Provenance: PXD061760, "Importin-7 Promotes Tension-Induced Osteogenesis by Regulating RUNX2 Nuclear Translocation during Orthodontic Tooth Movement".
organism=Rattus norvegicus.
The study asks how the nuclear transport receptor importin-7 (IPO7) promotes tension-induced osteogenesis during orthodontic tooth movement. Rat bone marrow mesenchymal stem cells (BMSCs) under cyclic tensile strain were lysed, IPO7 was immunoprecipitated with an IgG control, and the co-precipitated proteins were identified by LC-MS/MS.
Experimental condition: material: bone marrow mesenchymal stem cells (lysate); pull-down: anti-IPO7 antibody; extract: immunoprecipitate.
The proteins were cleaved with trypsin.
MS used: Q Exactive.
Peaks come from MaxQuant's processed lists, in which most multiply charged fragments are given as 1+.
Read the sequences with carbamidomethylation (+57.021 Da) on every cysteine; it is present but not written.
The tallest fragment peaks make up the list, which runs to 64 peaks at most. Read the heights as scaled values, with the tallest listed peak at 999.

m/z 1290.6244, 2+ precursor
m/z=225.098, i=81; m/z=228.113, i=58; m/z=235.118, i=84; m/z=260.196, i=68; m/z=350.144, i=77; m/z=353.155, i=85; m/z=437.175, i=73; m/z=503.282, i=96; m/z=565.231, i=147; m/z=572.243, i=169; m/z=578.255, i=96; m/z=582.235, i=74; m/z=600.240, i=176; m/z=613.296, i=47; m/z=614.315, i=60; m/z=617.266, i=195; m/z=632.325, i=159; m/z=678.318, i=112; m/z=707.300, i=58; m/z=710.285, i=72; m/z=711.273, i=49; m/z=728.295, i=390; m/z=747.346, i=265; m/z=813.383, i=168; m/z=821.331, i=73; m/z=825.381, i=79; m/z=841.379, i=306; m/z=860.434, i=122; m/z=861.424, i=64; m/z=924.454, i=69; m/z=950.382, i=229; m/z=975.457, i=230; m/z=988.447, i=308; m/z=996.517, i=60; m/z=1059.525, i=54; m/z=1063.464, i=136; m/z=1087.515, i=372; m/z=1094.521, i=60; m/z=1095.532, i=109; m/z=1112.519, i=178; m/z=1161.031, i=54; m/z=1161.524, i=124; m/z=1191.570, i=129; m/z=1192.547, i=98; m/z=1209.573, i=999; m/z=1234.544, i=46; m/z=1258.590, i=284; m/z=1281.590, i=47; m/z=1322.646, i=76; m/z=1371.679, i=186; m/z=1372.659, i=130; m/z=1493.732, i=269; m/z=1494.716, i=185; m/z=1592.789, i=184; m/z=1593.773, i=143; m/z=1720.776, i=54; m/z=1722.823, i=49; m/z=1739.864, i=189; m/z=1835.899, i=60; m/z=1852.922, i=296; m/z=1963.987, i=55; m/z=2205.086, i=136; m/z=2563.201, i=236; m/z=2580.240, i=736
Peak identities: y2 +LK at 260.20, y4 +NE at 503.28, y5 +E at 632.33, y6 +D at 747.35, y7 +I at 860.43, y8 +D at 975.46, y9 +H at 1112.52, y10 +P at 1209.57, y11 +L at 1322.65, y13 +GN at 1493.73, y14 +V at 1592.79, y15 +F at 1739.86, y16 +L at 1852.92, y18(2+) +HQ at 1059.53, y19 +S at 2205.09, b5 at 600.24, b6 +Q at 728.30, b7 +L at 841.38, b8 +F at 988.45, b9 +V at 1087.52, b11 +GN at 1258.59, b12 +L at 1371.68, b15 +PHD at 1720.78, b20(2+) at 1161.03, y5-18 at 614.32, y9-18 at 1094.52, y10-18 at 1191.57, y10-17 at 1192.55, y15-17 at 1722.82, y15-18(2+) at 861.42, y16-17 at 1835.90, y17-17 at 1963.99, b5-18 at 582.24, b6-18 at 710.29, b6-17 at 711.27, a5 at 572.24, a7 at 813.38, parent at 2580.24, int. SH at 225.10, int. PH at 235.12, int. PHD at 350.14, int. SHQ at 353.16, int. PDSH at 437.18, int. PDSHQ at 565.23, int. PHDID at 578.26, int. PDSHQL at 678.32, int. PHDIDE at 707.30, b20(2+) M+1 at 1161.52
Top candidate: YPDSHQLFVGNLPHDIDENELK
Posterior probability: 99%
Error: +1.9 ppm
Matched intensity: 82%
Backbone bonds with an ion: 16 of 21
Protein match: G3BP stress granule assembly factor 2 (G3bp2, A0ABK0L449)